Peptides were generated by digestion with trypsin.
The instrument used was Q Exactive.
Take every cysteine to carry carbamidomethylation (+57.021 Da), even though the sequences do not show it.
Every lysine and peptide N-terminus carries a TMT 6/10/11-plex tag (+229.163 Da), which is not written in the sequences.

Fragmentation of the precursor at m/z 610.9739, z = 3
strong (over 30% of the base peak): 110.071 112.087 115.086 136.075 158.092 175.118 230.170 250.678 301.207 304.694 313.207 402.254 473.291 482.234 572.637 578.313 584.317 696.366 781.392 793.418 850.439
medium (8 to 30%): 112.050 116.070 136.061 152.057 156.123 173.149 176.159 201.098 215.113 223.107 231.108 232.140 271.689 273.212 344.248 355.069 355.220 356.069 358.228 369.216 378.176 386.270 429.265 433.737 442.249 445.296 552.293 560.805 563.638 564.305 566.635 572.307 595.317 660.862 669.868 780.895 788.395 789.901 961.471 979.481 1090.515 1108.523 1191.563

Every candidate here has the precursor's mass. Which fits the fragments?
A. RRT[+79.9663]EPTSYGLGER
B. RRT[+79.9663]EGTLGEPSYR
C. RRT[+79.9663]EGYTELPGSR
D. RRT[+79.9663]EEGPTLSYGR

(D)
Matching b and y ions: 6 for A, 5 for B, 5 for C and 11 for D.

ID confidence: 99%
Peak labels: 112.087 is immonium R-NH3, 136.075 is immonium Y, 158.092 is y1-NH3, 175.118 is y1, 215.113 is y2-NH3, 230.170 is tag ion, 232.140 is y2, 271.689 is b2++, 313.207 is b3-H3PO4++, 378.176 is y3-NH3, 386.270 is b1, 442.249 is b5-H3PO4++, 482.234 is y4, 578.313 is precursor-H3PO4+++, 595.317 is y5, 669.868 is b10-H3PO4++, 696.366 is y6, 793.418 is y7, 850.439 is y8, 961.471 is y9-H2O, 979.481 is y9, 1090.515 is y10-H2O, 1108.523 is y10, 1191.563 is y11-H3PO4